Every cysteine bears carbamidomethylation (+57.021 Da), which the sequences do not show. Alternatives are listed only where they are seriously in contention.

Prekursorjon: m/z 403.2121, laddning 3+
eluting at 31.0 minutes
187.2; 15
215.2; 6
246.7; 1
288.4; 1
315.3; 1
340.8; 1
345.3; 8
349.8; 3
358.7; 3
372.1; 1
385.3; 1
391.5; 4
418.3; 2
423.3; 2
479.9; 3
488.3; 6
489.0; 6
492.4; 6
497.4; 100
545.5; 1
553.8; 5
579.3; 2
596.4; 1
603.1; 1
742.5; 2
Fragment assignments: 345.3 y3 +GIR, 492.4 y4 +F, 579.3 y5 +S, 497.4 y8^2+ +NHY, 553.8 y9^2+ +I, 215.2 b2 +TI, 358.7 b6^2+, 488.3 y8-H2O^2+, 349.8 b6-H2O^2+, 187.2 a2
Matches:
1. TINHYSFGIR (99%)
Modified residues: none; Theoretical neutral mass: 1206.6146 Da; Precursor mass error: -0.1 ppm; Bond coverage: 5 of 9; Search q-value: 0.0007; Measured neutral mass: 1206.614 Da; Cleavage: one end was not made by the enzyme; Residues whose order the peaks leave open: N3-Y5, G8-R10

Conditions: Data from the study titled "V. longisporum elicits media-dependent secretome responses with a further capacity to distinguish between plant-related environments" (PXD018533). Species: Verticillium longisporum. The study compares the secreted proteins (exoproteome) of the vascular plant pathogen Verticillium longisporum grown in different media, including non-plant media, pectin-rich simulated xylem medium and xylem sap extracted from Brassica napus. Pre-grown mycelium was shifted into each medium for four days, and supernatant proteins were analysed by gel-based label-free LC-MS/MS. Sample conditions: strain: Vl43; material: culture supernatant (exoproteome); medium: simulated xylem medium; time: 4 days in test medium after 4 days pre-culture. Cleavage enzyme: trypsin. Fragmentation was carried out by CID, with LTQ Orbitrap Velos as the instrument. Fragment masses are of low resolution, good to about 0.5 m/z.